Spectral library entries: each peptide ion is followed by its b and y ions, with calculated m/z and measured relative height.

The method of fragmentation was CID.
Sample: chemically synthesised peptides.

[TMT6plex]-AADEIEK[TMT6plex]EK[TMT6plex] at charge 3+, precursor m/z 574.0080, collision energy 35
188.642 2 y1++
253.163 1 y2++
301.207 8 b1
372.244 5 b2
376.276 32 y1
431.792 48 y3++
487.271 69 b3
496.313 12 y4++
505.318 14 y2
552.855 76 y5++
608.353 28 b7++
616.314 27 b4
617.376 100 y6++
672.874 24 b8++
674.890 17 y7++
710.408 21 y8++
729.398 9 b5
858.441 19 b6
862.576 3 y3
991.619 17 y4

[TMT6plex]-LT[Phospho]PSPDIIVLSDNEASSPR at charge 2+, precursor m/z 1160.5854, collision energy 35
343.254 4 b1
359.204 2 y3
446.236 3 y4
517.273 5 y5
524.268 10 b2
587.789 3 y11++
621.321 3 b3
644.331 3 y12++
646.315 6 y6
700.873 4 y13++
708.353 2 b4
758.386 6 y14++
760.358 28 y7
805.406 2 b5
806.912 2 y15++
850.429 2 y16++
875.385 8 y8
898.955 5 y17++
920.433 11 b6
962.417 11 y9
989.462 6 y18++
1033.517 8 b7
1075.501 23 y10
1146.601 3 b8
1174.570 7 y11
1245.669 5 b9
1287.654 6 y12
1358.753 6 b10
1400.738 20 y13
1445.785 2 b11
1515.765 2 y14
1560.812 7 b12
1612.818 25 y15
1674.855 2 b13
1699.850 3 y16
1796.902 100 y17
1803.898 2 b14
1874.935 2 b15
1961.967 2 b16
1977.917 1 y18

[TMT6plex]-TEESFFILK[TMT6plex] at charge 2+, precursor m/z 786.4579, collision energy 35
331.218 10 b1
375.260 4 y4++
376.276 100 y1
460.260 31 b2
489.360 75 y2
492.310 2 y6++
556.831 13 y7++
589.303 52 b3
602.444 36 y3
621.353 2 y8++
676.335 29 b4
749.512 59 y4
823.404 38 b5
896.581 21 y5
970.472 58 b6
983.613 57 y6
1083.556 71 b7
1112.655 37 y7
1196.640 56 b8
1241.698 17 y8

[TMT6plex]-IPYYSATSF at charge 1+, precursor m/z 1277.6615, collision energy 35
440.307 4 b2
512.235 2 y5
603.370 25 b3
675.298 6 y6
766.434 56 b4
838.362 1 y7
853.466 58 b5
924.503 65 b6
935.415 100 y8
1025.551 82 b7
1112.583 52 b8

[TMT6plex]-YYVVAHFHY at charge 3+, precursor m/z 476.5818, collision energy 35
182.081 19 y1
302.137 26 y4++
319.140 13 y2
337.656 27 y5++
387.190 30 y6++
393.234 6 b1
436.724 2 y7++
466.208 24 y3
481.768 11 b6++
555.303 31 b7++
556.297 55 b2
603.267 39 y4
623.832 79 b8++
655.365 100 b3
674.305 71 y5
754.434 35 b4
773.373 22 y6
825.471 19 b5
872.441 1 y7
962.530 2 b6
1109.598 4 b7

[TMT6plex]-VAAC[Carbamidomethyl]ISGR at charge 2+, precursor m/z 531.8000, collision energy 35
175.119 23 y1
232.140 5 y2
319.172 3 y3
329.239 42 b1
332.166 2 y6++
367.684 5 y7++
400.276 26 b2
432.257 13 y4
471.313 26 b3
592.287 14 y5
631.344 41 b4
663.324 27 y6
734.361 100 y7
744.428 41 b5
831.460 37 b6
888.481 17 b7

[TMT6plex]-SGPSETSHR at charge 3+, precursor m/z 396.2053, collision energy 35
156.593 9 y2++
175.119 29 y1
200.109 10 y3++
250.632 59 y4++
312.178 29 y2
315.154 10 y5++
317.202 9 b1
374.224 90 b2
399.210 1 y3
407.196 1 y7++
435.707 4 y8++
471.276 10 b3
500.258 100 y4
506.749 16 b8++
558.308 47 b4
629.300 21 y5
687.351 59 b5
716.332 11 y6
788.399 4 b6
875.431 1 b7

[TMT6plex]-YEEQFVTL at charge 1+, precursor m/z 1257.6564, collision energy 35
393.234 2 b1
522.276 8 b2
651.319 15 b3
779.377 31 b4
926.446 70 b5
1025.514 100 b6
1126.562 41 b7

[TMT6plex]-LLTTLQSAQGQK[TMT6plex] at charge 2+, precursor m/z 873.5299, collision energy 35
343.254 40 b1
376.276 65 y1
424.245 2 y6++
456.338 46 b2
488.275 3 y7++
504.334 11 y2
544.817 3 y8++
557.386 36 b3
561.356 51 y3
658.434 42 b4
689.414 20 y4
760.451 50 y5
771.518 49 b5
847.484 100 y6
899.576 68 b6
975.542 54 y7
986.608 24 b7
1057.646 21 b8
1088.626 40 y8
1185.704 28 b9
1189.674 38 y9
1242.725 10 b10
1290.721 57 y10
1370.784 18 b11
1403.806 36 y11

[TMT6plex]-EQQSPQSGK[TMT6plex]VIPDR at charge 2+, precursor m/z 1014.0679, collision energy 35
359.213 7 b1
387.199 13 y3
487.271 4 b2
500.283 7 y4
599.351 4 y5
615.330 22 b3
663.391 5 y10++
702.362 16 b4
706.907 2 y11++
714.896 16 b9++
764.430 22 b10++
770.936 4 y12++
799.415 4 b5
820.972 38 b11++
834.965 13 y13++
869.499 7 b12++
927.473 100 b6
956.609 11 y6
1071.527 5 b8
1100.662 5 y8
1325.774 29 y10
1412.806 15 y11
1428.785 4 b9
1527.853 18 b10
1540.865 4 y12
1640.937 18 b11
1668.923 4 y13
1853.017 44 b13

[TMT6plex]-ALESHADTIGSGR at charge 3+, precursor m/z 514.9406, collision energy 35
175.119 4 y1
232.140 2 y2
301.207 9 b1
319.172 5 y3
353.180 1 y7++
376.194 59 y4
384.216 100 b5++
388.698 2 y8++
414.291 6 b2
419.735 36 b6++
457.228 19 y9++
477.248 70 b7++
489.278 33 y5
500.744 76 y10++
527.772 21 b8++
543.334 69 b3
565.265 7 y11++
584.314 12 b9++
590.326 39 y6
612.825 18 b10++
621.807 3 y12++
630.366 45 b4
656.341 3 b11++
684.852 6 b12++
705.353 66 y7
767.425 4 b5
776.390 62 y8

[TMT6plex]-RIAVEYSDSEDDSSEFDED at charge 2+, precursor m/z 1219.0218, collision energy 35
386.271 3 b1
499.355 3 b2
525.183 1 y4
570.393 4 b3
625.833 9 b9++
669.461 4 b4
690.354 3 b10++
741.257 1 y6
747.867 23 b11++
798.503 15 b5
805.381 38 b12++
828.289 25 y7
848.897 5 b13++
892.413 2 b14++
943.316 6 y8
956.934 34 b15++
961.567 2 b6
1030.468 67 b16++
1048.599 7 b7
1058.343 2 y9
1087.982 100 b17++
1152.503 37 b18++
1163.626 54 b8
1187.386 12 y10
1274.418 6 y11
1379.700 7 b10
1494.727 21 b11
1609.754 18 b12
1696.786 1 b13
1768.583 1 y15